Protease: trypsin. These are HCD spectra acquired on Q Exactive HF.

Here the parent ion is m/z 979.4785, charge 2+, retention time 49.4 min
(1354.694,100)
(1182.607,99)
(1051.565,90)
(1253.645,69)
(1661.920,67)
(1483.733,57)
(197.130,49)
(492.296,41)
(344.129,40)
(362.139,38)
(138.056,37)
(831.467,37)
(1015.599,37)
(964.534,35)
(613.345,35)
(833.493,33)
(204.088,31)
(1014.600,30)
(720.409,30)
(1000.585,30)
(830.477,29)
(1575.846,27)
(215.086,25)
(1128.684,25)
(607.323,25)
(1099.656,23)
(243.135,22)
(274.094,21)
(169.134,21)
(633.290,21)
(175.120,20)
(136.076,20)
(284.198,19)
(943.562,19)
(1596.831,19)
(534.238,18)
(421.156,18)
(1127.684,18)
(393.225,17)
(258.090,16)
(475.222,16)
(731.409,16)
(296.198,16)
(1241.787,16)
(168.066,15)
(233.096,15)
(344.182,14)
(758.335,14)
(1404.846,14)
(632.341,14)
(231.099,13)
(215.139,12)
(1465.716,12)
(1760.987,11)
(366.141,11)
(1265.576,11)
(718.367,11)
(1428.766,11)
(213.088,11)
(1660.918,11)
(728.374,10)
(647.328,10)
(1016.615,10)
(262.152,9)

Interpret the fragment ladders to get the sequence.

A neutral mass of 1956.942 Da follows from the precursor at m/z 979.4785 with charge 2+.

y series read C-terminus first; origin at water plus a proton (19.018):
y1 175.120: +156.102 = R
y3 393.225: +218.105 = a gap (could be A + F, in either order)
y4 492.296: +99.071 = V
y5 607.323: +115.027 = D
y6 720.409: +113.086 = L/I
y7 833.493: +113.084 = L/I
y8 964.534: +131.041 = M
y9 1051.565: +87.031 = S
y10 1182.607: +131.042 = M
y11 1253.645: +71.038 = A
y12 1354.694: +101.049 = T
y13 1483.733: +129.039 = E
y14 1596.831: +113.098 = L/I
Last y ion to whole peptide (MH+): 361.12 = a stretch that the mass alone does not identify

The b series goes from the N-terminus, and its starting value is a proton (1.007):
b2 233.096: +232.089 = a gap (could be M + T, in either order)
b3 362.139: +129.043 = E
b4 475.222: +113.083 = L/I

From these steps alone: (232.089 Da)ELETAMSMLLDV(218.105 Da)R. I and L are not distinguished.

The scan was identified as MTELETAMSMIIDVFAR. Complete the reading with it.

232.089 = MT (calculated 232.088)
218.105 = FA (calculated 218.106)
The peptide's calculated mass is 1956.936 Da.

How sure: confident, 99%
Ion assignments:
175.120: y1
393.225: y3
492.296: y4
607.323: y5
720.409: y6
833.493: y7
964.534: y8
1051.565: y9
1182.607: y10
1253.645: y11
1354.694: y12
1483.733: y13
1596.831: y14
233.096: b2
362.139: b3
475.222: b4
1465.716: y13-H2O
215.086: b2-H2O
344.129: b3-H2O
213.088: internal TE-H2O
215.139: internal EL-CO
231.099: internal TE
243.135: internal EL
344.182: internal TEL
421.156: internal AMSM